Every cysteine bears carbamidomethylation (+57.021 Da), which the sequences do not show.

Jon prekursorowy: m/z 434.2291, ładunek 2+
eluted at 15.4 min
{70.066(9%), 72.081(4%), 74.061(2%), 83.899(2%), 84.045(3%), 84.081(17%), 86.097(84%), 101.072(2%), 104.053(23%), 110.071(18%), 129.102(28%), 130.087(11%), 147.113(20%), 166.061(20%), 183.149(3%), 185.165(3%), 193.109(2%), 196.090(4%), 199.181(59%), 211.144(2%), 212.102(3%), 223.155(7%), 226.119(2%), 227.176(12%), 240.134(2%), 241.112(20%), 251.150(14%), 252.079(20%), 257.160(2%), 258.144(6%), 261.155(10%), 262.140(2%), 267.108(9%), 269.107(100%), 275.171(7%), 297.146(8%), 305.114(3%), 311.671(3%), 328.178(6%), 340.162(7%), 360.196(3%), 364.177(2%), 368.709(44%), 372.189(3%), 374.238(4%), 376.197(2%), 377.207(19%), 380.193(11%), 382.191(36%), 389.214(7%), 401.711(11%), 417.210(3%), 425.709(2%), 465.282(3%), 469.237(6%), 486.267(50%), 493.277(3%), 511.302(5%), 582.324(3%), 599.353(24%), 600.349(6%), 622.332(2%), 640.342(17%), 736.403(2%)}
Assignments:
m/z 269.107: b(2)
m/z 86.097: imm L/I
m/z 486.267: y(4)
m/z 368.709: y(6)²⁺
m/z 382.191: b(3)
m/z 129.102: y(1)-H2O
m/z 599.353: y(5)
m/z 104.053: imm M
m/z 147.113: y(1)
m/z 241.112: a(2)
m/z 110.071: imm H
m/z 84.081: imm K-NH3
m/z 251.150: HL internal
m/z 130.087: y(1)-NH3
m/z 70.066: imm P
m/z 297.146: b(5)²⁺
m/z 389.214: y(3)
m/z 223.155: HL-CO internal
m/z 275.171: y(2)
m/z 340.162: PNQ internal
m/z 258.144: y(2)-NH3
m/z 469.237: y(4)-NH3
m/z 84.045: imm Q-NH3
m/z 212.102: PN internal
m/z 183.149: LP-CO internal
m/z 372.189: y(3)-NH3
m/z 360.196: y(6)-NH3²⁺
m/z 582.324: y(5)-NH3
m/z 364.177: b(3)-H2O
m/z 211.144: LP internal
m/z 257.160: y(2)-H2O
m/z 101.072: imm Q
m/z 736.403: y(6)
Candidate peptides:
1) MHLPNQK, 99%
PTMs: none; Formula: C37H62N12O10S; Bond coverage: 6 of 6; Protein: Apolipophorin (PSYICH_LOCUS3168, A0A9P0CET2); Residues: 1132-1138; Residues the ladder does not order: none

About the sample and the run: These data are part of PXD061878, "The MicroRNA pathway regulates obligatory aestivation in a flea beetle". Sample: Psylliodes chrysocephalus. Digestion of the proteins employed trypsin. Tandem mass spectra were obtained on Q Exactive by means of HCD fragmentation.